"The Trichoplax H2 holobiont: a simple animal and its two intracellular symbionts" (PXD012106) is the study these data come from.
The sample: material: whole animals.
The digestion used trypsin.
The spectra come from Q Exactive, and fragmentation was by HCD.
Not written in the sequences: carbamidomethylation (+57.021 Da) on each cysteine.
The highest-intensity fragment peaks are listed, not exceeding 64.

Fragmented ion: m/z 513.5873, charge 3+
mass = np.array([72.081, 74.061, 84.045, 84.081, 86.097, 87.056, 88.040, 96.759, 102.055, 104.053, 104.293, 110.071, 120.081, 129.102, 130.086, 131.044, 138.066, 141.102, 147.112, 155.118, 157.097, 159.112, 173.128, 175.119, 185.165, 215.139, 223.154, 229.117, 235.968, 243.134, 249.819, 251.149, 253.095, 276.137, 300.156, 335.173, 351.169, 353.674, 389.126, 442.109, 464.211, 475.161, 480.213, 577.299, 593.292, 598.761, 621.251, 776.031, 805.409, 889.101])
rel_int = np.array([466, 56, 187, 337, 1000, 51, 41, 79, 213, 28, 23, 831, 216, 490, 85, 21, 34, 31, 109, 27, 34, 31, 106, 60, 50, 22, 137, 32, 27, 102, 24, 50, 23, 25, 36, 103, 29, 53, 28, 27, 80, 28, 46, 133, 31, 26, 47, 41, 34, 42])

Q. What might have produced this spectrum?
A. TM[Oxidation]KDELEVIEGMK, 98%

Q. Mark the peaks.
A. [(72.08, "immonium V"), (74.06, "y1^2"), (84.05, "immonium E-H2O"), (84.08, "immonium K-NH3"), (86.10, "immonium L/I"), (88.04, "immonium D"), (102.06, "immonium E"), (104.05, "immonium M"), (129.10, "y1-H2O"), (130.09, "y1-NH3"), (147.11, "y1"), (300.16, "int. IEG"), (335.17, "y3"), (464.21, "y4"), (577.30, "y5"), (621.25, "b5"), (805.41, "y7")]

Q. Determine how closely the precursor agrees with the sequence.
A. Using the theoretical m/z of 513.5862, one obtains an error of +2.1 ppm.

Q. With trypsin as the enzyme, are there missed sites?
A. Missed cleavage count: 1; located after K3.